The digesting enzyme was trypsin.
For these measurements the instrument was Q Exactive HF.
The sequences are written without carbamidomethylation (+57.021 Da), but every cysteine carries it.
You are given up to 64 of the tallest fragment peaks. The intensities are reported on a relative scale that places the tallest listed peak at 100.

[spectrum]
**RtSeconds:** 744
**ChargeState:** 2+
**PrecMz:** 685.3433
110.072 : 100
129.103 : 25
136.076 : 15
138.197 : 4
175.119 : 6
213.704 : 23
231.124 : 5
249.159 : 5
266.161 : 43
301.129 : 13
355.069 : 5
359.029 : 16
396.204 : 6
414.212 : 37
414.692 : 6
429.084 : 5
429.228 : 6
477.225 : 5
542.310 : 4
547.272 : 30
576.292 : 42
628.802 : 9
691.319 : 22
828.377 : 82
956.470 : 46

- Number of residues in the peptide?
  Its length is 11 residues.

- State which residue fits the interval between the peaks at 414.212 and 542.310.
  The gap equals 128.098 and corresponds to lysine (K), which has a residue mass of 128.095.

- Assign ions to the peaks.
  Imm-H at 110.07 | y7 at 828.38 | y8 at 956.47 | internal HK at 266.16 | y5 at 576.29 | b3 at 414.21 | y9²⁺ at 547.27 | y6 at 691.32 | Imm-Y at 136.08 | internal YH at 301.13 | y10²⁺ at 628.80 | y7²⁺ at 414.69 | y1 at 175.12 | b3-H2O at 396.20 | internal YHK at 429.23 | a2 at 249.16 | y4 at 477.23 | b4 at 542.31

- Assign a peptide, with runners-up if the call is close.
  1. IYHKHDVGNMR (99%)

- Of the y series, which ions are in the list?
  y1, y4, y5, y6, y7, y8, y9 and y10.

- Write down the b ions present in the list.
  b3 and b4.

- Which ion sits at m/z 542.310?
  The ion b4 gives the peak at m/z 542.310; it corresponds to the first 4 residues (IYHK), charge 1+.

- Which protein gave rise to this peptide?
  Vitellogenin domain-containing protein (DPMN_192633, A0A9D4BFA6), residues 1179 to 1189.